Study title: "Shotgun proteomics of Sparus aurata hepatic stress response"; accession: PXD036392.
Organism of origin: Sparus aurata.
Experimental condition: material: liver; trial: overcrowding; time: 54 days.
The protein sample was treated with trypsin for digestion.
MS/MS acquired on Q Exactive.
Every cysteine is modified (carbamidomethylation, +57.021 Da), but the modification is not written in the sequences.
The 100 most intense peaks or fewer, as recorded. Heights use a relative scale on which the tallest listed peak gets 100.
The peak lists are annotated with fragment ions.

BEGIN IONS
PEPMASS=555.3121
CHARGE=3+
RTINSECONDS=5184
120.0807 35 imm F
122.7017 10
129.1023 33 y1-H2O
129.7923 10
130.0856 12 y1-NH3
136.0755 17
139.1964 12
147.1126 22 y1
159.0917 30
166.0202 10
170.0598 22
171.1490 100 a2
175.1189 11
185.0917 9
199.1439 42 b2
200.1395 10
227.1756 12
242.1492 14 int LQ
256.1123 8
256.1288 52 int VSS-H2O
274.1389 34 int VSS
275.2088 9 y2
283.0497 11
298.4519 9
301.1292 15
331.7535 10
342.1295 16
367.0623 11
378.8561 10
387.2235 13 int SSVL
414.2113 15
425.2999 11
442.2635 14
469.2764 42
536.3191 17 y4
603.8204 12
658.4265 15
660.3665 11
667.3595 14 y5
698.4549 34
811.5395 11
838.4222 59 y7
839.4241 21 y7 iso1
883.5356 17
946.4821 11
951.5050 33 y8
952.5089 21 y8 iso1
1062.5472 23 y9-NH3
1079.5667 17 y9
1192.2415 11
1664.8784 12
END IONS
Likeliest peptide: VVSSVLQLGNMNFKK, 0.99
Theoretical neutral mass: 1662.9127 Da
Precursor error: +1.1 ppm
Explained intensity: 56%
Bonds covered: 8 of 14
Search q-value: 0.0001
Taxon: Sparus aurata
Observed mass: 1662.914 Da
Order taken from the database: S3-L6, G9-N10, N12-F13